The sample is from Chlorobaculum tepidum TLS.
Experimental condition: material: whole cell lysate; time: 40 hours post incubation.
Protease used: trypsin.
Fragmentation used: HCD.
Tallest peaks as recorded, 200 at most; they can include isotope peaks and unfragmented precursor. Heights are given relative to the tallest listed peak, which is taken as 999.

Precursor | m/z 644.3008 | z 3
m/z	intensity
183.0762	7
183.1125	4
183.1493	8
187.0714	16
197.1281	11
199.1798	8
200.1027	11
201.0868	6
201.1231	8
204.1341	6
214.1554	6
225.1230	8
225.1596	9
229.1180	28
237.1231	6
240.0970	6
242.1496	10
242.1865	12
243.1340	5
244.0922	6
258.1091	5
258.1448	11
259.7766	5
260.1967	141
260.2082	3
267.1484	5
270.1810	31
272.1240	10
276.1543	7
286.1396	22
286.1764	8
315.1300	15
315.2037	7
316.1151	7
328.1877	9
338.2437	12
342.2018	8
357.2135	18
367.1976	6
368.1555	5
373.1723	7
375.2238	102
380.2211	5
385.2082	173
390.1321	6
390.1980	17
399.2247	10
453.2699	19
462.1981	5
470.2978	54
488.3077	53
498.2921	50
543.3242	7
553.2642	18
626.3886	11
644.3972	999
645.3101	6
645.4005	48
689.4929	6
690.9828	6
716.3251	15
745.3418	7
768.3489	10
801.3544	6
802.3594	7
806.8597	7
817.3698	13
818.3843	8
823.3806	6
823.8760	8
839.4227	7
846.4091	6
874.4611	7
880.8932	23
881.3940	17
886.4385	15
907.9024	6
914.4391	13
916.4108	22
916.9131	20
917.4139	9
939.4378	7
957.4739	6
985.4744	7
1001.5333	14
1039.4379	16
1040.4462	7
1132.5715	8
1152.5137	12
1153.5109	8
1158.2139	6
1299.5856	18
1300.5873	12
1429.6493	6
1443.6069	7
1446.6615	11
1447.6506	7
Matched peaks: y2 +EK (276.1543); y3 +N (390.1980); y4 +Y (553.2642); y5 +Y (716.3251); y6 +T (817.3698); y8 +AE(+21.98) (1039.4379); y9 +L (1152.5137); y10 +F (1299.5856); y11 +F (1446.6615); y13++ +AQ (823.3806); y14++ +D (880.8932); y15++ +A (916.4108); b3 +VAD (286.1396); y3-NH3 (373.1723); y15-NH3++ (907.9024); a3 (258.1448); y13++ isotope (823.8760); y14++ isotope (881.3940); y15++ isotope (916.9131); y15++ 2nd isotope (917.4139); y8 isotope (1040.4462); y9 isotope (1153.5109); y10 isotope (1300.5873)
Top candidate: VADAQFFLAETYYNEK with a sodium ion in place of a proton (+21.982 Da); the site is not settled (fairly confident, 90%)
From protein: Outer membrane lipoprotein BamD-like domain-containing protein (CT0640, Q8KEP6) | Protein positions: 178-193 | Neutral mass: 1929.881 Da